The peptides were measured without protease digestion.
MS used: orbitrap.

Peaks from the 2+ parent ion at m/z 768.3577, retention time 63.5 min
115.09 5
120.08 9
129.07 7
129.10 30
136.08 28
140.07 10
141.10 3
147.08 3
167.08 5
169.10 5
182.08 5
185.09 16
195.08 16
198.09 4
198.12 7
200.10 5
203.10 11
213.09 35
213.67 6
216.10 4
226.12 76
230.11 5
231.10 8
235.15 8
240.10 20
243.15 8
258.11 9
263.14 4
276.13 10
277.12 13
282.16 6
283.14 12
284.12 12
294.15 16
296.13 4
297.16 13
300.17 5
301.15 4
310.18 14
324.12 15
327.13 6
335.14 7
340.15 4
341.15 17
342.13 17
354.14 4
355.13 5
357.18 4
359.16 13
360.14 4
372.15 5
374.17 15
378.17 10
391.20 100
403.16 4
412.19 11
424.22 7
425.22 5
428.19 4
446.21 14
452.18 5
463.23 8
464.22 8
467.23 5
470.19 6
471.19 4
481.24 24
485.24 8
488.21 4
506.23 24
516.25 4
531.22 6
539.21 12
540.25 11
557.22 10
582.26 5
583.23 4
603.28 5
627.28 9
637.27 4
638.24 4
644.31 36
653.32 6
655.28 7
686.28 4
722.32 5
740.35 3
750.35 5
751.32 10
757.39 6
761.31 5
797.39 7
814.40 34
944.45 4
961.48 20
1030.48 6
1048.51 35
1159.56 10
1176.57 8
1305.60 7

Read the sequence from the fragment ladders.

The 2+ precursor ion, m/z 768.3577, has neutral mass 1534.701 Da.

y series, C-terminal residue first, counted from water plus a proton (19.018):
y1 182.08: +163.06 = Y
y2 310.18: +128.10 = K
y3 424.22: +114.04 = N
y4 481.24: +57.02 = G
y5 644.31: +163.07 = Y
y6 757.39: +113.08 = L/I
y7 814.40: +57.01 = G
y8 961.48: +147.08 = F
y9 1048.51: +87.03 = S
y10 1176.57: +128.06 = Q
y11 1305.60: +129.03 = E
Beyond the last y ion, up to the whole peptide (MH+): 230.11 = maybe E + T, or M + V; order not shown

For the b series, read from the N-terminus and start from a proton (1.007):
b2 231.10: +230.09 = maybe E + T, or M + V; order not shown
b3 360.14: +129.04 = E

Combined: [230.09 Da]EQSFGLYGNKY. These steps give only the mass of each gap. Leu and Ile weigh the same, so both are written L.

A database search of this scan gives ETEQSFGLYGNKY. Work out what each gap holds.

230.09: ET, 230.090 by calculation
Its calculated mass is 1534.694 Da, and the precursor gives 1534.701.

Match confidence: 99%
Assignments: 182.08 is y1 | 310.18 is y2 | 424.22 is y3 | 481.24 is y4 | 644.31 is y5 | 757.39 is y6 | 814.40 is y7 | 961.48 is y8 | 1048.51 is y9 | 1176.57 is y10 | 1305.60 is y11 | 231.10 is b2 | 360.14 is b3 | 463.23 is y4-H2O | 464.22 is y4-NH3 | 627.28 is y5-NH3 | 740.35 is y6-NH3 | 797.39 is y7-NH3 | 944.45 is y8-NH3 | 516.25 is y9-NH3++ | 213.09 is b2-H2O | 342.13 is b3-H2O | 470.19 is b4-H2O | 557.22 is b5-H2O | 761.31 is b7-H2O | 203.10 is a2 | 300.17 is GNK internal | 335.14 is YGN internal | 341.15 is TEQ-H2O internal | 359.16 is TEQ internal | 391.20 is GLYG internal | 120.08 is immonium F | 136.08 is immonium Y